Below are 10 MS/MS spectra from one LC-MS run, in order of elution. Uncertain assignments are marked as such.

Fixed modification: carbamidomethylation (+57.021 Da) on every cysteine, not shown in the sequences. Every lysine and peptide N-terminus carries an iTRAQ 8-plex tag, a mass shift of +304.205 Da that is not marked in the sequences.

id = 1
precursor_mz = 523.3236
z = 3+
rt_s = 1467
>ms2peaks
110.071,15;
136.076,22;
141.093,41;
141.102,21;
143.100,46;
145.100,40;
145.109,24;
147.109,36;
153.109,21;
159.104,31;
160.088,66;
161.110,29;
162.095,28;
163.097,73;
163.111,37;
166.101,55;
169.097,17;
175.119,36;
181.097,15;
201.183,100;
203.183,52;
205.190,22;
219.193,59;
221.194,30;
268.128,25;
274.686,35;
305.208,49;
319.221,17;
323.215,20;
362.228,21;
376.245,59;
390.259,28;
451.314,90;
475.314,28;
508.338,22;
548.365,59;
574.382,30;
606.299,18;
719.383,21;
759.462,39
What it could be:
1. GIVAGGM(+15.99)IPK selected as M+1, probability 0.99
Modified residues: oxidation on M7
Formula: C56[13C]14H123N17[15N]2O18S
Monoisotopic mass: 1565.9425 Da
Residues whose order the peaks leave open: A4-G6, M7-I8
Fragment matches: 274.69 [y2++]; 305.21 [intact tag]; 362.23 [b1]; 451.31 [y1]; 475.31 [b2]; 548.37 [y2]; 574.38 [b3]; 759.46 [b6]

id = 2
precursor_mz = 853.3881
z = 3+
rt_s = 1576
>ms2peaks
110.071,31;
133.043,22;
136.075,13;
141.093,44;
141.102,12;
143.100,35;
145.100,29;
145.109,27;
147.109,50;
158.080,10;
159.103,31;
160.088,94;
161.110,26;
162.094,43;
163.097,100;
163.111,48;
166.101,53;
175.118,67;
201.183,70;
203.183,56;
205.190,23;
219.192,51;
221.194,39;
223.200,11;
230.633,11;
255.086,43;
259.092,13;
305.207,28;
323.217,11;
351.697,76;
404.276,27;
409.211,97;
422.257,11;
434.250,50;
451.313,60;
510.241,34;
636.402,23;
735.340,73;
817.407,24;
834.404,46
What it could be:
1. EGEDVPTCVMDSN(+0.98)DLERER selected as M+2, probability 0.75
Fragment matches: 133.04 [immonium C(cam)]; 175.12 [y1]; 230.63 [y3++]; 351.70 [y5++]; 409.21 [y6++]; 434.25 [b1]; 510.24 [y8++]; 735.34 [b4]; 817.41 [y6]; 834.40 [b5]

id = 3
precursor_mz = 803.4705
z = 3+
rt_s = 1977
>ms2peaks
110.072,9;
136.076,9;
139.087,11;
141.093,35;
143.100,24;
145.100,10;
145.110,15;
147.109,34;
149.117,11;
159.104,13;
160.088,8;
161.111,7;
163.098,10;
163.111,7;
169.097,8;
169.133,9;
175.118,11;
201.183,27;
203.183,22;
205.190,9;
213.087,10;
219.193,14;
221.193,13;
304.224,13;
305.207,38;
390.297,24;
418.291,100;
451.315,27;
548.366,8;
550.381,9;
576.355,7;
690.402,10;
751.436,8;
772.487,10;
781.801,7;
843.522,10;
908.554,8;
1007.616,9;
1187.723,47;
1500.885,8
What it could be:
1. ITGPVAPDVM(+15.99)VVFGRPK selected as M+1, probability 0.99
Modified residues: oxidation on M10
Formula: C96[13C]14H183N27[15N]2O28S
Monoisotopic mass: 2406.3918 Da
Residues whose order the peaks leave open: T2-G3, P4-V5, P7-V11, F13-R15
Fragment matches: 390.30 [a1]; 418.29 [b1]; 451.32 [y1]; 548.37 [y2]; 576.36 [b3]; 772.49 [b5]; 781.80 [parent-CH4SO+++]; 843.52 [b6]; 908.55 [y5]; 1007.62 [y6]

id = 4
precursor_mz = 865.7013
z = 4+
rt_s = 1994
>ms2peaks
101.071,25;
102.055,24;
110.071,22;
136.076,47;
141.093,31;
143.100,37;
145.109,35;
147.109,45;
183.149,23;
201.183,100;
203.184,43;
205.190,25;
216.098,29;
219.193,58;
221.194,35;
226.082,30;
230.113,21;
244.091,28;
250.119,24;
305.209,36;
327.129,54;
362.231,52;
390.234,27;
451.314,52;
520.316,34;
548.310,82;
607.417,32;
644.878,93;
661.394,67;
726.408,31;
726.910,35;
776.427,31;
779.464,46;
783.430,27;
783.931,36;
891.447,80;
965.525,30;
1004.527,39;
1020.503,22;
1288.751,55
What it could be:
1. GLGEMMPQQLWDTTM(+15.99)NPETRTLKR selected as M+2, probability 0.20
2. GLGEM(+15.99)MPQQLWDTTMNPETRTLKR selected as M+2, probability 0.05
The doubt is over which residue is modified.
Fragment matches, assuming the first: 101.07 [immonium Q]; 102.06 [immonium E]; 305.21 [intact tag]; 362.23 [b1]; 607.42 [y2]; 661.39 [b4]; 783.43 [y10++]; 783.93 [y10++ 13C]; 1020.50 [b7]

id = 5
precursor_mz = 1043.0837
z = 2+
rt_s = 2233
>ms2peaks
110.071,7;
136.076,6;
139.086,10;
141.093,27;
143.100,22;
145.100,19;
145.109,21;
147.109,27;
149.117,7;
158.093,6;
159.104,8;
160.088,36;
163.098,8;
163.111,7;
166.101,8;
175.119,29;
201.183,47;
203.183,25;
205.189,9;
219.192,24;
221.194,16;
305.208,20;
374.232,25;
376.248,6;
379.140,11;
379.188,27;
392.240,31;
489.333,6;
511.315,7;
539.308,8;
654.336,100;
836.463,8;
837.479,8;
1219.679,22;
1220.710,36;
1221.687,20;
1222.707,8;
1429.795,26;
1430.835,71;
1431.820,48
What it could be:
1. SFDPIPLAAASLGQVHR selected as M+2, probability 0.70
Fragment matches: 110.07 [immonium H]; 158.09 [y1-NH3]; 175.12 [y1]; 305.21 [intact tag]; 392.24 [b1]; 511.32 [a2]; 539.31 [b2]; 654.34 [b3]; 1219.68 [y12]

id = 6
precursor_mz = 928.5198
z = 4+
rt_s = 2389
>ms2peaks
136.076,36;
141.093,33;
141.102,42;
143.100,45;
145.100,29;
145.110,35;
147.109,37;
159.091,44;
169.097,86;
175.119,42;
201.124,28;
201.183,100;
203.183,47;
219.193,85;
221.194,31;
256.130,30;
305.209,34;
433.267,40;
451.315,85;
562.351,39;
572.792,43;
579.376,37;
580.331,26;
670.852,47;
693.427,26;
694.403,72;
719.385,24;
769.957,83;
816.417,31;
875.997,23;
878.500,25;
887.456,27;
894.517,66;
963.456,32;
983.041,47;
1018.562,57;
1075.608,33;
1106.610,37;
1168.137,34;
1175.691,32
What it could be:
1. QFLGQLDKPDVDAIEGLSPAISIDQK selected as M+1, probability 0.99
Modified residues: only the fixed ones
Formula: C145[13C]21H273N40[15N]3O51
Monoisotopic mass: 3709.0706 Da
Residues whose order the peaks leave open: G4-Q5, L6-D7, P9-D10, V11-D12, I14-G16, L17-S18, P19-I21, S22-I23
Fragment matches: 141.10 [int PA-CO]; 169.10 [int PA]; 201.12 [int LS]; 256.13 [int SPA]; 305.21 [intact tag]; 433.27 [b1]; 451.32 [y1]; 562.35 [y2-NH3]; 579.38 [y2]; 580.33 [b2]; 693.43 [b3]; 694.40 [y3]; 769.96 [b8++]; 876.00 [b10++]; 878.50 [b5]; 894.52 [y5]; 983.04 [b12++]; 1018.56 [b13++]; 1106.61 [b7]; 1168.14 [b16++]; 1175.69 [y8]

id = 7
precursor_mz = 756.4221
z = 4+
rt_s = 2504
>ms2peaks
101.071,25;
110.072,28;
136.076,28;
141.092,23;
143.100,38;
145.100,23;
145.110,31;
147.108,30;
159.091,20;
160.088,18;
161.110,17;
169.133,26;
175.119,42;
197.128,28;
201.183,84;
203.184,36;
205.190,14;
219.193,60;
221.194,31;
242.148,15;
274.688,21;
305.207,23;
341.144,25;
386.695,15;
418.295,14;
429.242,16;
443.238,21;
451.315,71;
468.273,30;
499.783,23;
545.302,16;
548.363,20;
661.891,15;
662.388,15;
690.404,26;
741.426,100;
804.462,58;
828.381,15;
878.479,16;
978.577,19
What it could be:
1. KTEINQGLDFVN(+0.98)AQLPVLQER selected as M+1, probability 0.45
2. KTEINQGLDFVNAQ(+0.98)LPVLQER selected as M+1, probability 0.15
3. KTEINQGLDFVN(+0.98)AQ(+0.98)LPVLQER, probability 0.10
The extra dalton could be deamidation or an isotope peak.
Fragment matches, assuming the first: 101.07 [immonium Q]; 175.12 [y1]; 545.30 [y4]; 661.89 [b6++]; 662.39 [b6++ 13C]; 690.40 [b7++]; 741.43 [y6]; 804.46 [b9++]

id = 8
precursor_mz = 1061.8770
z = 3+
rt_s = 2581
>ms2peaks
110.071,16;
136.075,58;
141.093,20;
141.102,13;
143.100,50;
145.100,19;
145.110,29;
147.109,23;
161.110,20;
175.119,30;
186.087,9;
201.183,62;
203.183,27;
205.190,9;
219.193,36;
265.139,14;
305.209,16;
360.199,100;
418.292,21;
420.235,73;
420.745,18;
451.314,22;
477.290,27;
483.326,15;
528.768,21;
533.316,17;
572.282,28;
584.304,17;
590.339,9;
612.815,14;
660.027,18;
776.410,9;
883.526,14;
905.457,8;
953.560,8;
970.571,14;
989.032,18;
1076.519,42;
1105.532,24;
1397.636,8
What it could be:
1. DLGWEAEYEYIKPYIMPN(+0.98)GQR selected as M+2, probability 0.90
Modified residues: deamidation on N18
Formula: C132[13C]14H217N33[15N]2O42S
Monoisotopic mass: 3180.6051 Da
Residues whose order the peaks leave open: A6-E7, Y8-E9, Y10-K12, P13-M16, P17-N18, G19-Q20
Fragment matches: 136.08 [immonium Y]; 175.12 [y1]; 186.09 [int GQ]; 305.21 [intact tag]; 360.20 [y3]; 420.24 [b1]; 533.32 [b2]; 572.28 [y5]; 590.34 [b3]; 776.41 [b4]; 905.46 [b5]; 1076.52 [y9]; 1105.53 [b7]; 1397.64 [b9]

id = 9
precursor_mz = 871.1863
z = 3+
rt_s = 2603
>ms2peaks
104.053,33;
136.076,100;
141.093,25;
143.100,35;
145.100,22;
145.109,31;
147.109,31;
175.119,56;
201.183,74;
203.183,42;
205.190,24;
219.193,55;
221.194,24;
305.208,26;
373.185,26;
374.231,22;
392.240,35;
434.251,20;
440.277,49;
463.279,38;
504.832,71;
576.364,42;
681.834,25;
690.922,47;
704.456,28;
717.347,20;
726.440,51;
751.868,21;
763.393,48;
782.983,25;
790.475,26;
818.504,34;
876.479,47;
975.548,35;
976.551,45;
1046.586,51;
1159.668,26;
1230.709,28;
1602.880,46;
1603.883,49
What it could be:
1. SALKPFQALAVISTGTLER selected as M+1, probability 0.99
Modified residues: only the fixed ones
Formula: C104[13C]14H200N30[15N]2O33
Monoisotopic mass: 2609.5366 Da
Residues whose order the peaks leave open: P5-Q7, S13-E18
Fragment matches: 175.12 [y1]; 373.19 [int PFQ]; 392.24 [b1]; 463.28 [b2]; 504.83 [b4++]; 576.36 [b3]; 690.92 [b7++]; 726.44 [b8++]; 763.39 [y7]; 782.98 [b9++]; 818.50 [b10++]; 876.48 [y8]; 975.55 [y9]; 976.55 [y9 13C]; 1046.59 [y10]; 1159.67 [y11]; 1230.71 [y12]; 1602.88 [y15]; 1603.88 [y15 13C]

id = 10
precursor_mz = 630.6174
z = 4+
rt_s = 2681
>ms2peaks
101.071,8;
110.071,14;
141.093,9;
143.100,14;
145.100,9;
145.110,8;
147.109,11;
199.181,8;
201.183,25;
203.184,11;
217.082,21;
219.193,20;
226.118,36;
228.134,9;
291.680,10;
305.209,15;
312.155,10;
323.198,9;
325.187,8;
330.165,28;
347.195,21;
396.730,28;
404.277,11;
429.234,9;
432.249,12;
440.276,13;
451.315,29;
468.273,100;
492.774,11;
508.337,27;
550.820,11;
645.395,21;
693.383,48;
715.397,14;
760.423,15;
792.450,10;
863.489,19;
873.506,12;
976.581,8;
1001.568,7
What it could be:
1. YPQVALISELVQIDHGK selected as M+1, probability 0.99
Modified residues: only the fixed ones
Formula: C101[13C]14H188N28[15N]2O32
Monoisotopic mass: 2517.4416 Da
Residues whose order the peaks leave open: P2-Q3, S8-L10
Fragment matches: 101.07 [immonium Q]; 110.07 [immonium H]; 217.08 [int SE]; 226.12 [int PQ]; 228.13 [int QV]; 305.21 [intact tag]; 312.16 [int ISE-H2O]; 323.20 [y3++]; 325.19 [int PQV]; 330.17 [int ISE]; 429.23 [int SELV]; 440.28 [a1]; 451.32 [y1]; 468.27 [b1]; 492.77 [y6-NH3++]; 508.34 [y2]; 550.82 [y7++]; 645.40 [y3]; 693.38 [b3]; 715.40 [y10++]; 760.42 [y4]; 792.45 [b4]; 863.49 [b5]; 873.51 [y5]; 976.58 [b6]; 1001.57 [y6]

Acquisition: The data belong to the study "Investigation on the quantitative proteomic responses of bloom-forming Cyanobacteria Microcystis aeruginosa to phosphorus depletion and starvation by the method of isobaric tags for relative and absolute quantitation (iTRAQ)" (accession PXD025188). Sample source (organism): Microcystis aeruginosa. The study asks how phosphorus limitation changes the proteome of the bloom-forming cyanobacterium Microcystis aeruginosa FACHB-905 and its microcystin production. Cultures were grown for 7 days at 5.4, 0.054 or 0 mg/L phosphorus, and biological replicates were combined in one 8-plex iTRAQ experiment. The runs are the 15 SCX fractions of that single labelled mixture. Sample details: strain: FACHB-905; material: cells; medium: BG-11 with varied phosphorus; time: 7 days; mixed conditions: phosphorus 5.4 mg/L (2 replicates), 0.054 mg/L (3 replicates), 0 mg/L (3 replicates); fraction: SCX fraction 10. The proteins were cleaved with trypsin. Recorded with HCD fragmentation (instrument: Q Exactive HF).